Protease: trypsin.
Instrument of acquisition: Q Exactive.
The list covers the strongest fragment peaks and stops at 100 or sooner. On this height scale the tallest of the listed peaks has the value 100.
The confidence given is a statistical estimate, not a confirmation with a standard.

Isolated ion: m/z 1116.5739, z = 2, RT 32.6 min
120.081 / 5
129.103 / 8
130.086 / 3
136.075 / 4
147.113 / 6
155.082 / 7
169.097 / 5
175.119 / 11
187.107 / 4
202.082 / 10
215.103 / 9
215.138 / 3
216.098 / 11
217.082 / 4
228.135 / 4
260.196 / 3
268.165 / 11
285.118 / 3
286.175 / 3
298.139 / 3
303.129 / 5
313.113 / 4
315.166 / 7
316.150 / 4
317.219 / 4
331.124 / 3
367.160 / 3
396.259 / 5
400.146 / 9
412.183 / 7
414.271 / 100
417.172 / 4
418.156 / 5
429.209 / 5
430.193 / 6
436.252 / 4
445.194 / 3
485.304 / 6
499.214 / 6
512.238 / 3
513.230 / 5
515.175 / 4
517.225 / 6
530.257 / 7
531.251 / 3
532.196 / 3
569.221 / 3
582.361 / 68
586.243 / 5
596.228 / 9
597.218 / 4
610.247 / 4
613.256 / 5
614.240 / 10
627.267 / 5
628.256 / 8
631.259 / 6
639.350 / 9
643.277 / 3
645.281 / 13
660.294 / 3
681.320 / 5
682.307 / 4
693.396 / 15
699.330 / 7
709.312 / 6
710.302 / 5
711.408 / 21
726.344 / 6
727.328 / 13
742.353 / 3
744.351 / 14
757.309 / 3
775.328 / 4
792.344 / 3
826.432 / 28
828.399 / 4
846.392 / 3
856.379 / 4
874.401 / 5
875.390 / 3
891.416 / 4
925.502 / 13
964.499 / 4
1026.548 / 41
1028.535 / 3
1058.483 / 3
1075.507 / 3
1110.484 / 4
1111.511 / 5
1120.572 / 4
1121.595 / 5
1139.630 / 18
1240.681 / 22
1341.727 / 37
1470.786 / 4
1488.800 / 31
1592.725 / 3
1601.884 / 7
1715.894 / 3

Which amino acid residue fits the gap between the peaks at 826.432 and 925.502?
Taking the difference yields 99.070, in agreement with valine (V), residue mass 99.068.

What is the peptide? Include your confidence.
VDTNSNLFTTITVDEPAPGLK
Reliability: 99%

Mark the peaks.
120.08 [imm(F)], 129.10 [y(1)-18], 130.09 [y(1)-17], 147.11 [y(1)], 155.08 [int(PG)], 169.10 [int(PA)], 187.11 [a(2)], 202.08 [int(NS)], 215.10 [b(2)], 215.14 [int(TI)], 216.10 [int(TN)], 217.08 [int(DT)], 228.14 [int(NL)], 260.20 [y(2)], 268.17 [int(PGL)], 285.12 [int(TNS-18)], 298.14 [b(3)-18], 303.13 [int(TNS)], 313.11 [int(DTN-18)], 315.17 [int(SNL)], 316.15 [b(3)], 317.22 [y(3)], 331.12 [int(DTN)], 396.26 [y(4)-18], 412.18 [b(4)-18], 414.27 [y(4)], 417.17 [int(TNSN)], 418.16 [int(DTNS)], 429.21 [int(NSNL)], 430.19 [b(4)], 445.19 [int(TVDE)], 485.30 [y(5)], 499.21 [b(5)-18], 517.23 [b(5)], 582.36 [y(6)], 613.26 [b(6)-18], 614.24 [b(6)-17], 693.40 [y(7)-18], 711.41 [y(7)], 726.34 [b(7)-18], 727.33 [b(7)-17], 744.35 [b(7)], 826.43 [y(8)], 874.40 [b(8)-17], 891.42 [b(8)], 925.50 [y(9)], 1026.55 [y(10)], 1075.51 [b(10)-18], 1139.63 [y(11)], 1240.68 [y(12)], 1341.73 [y(13)], 1470.79 [y(14)-18], 1488.80 [y(14)], 1601.88 [y(15)]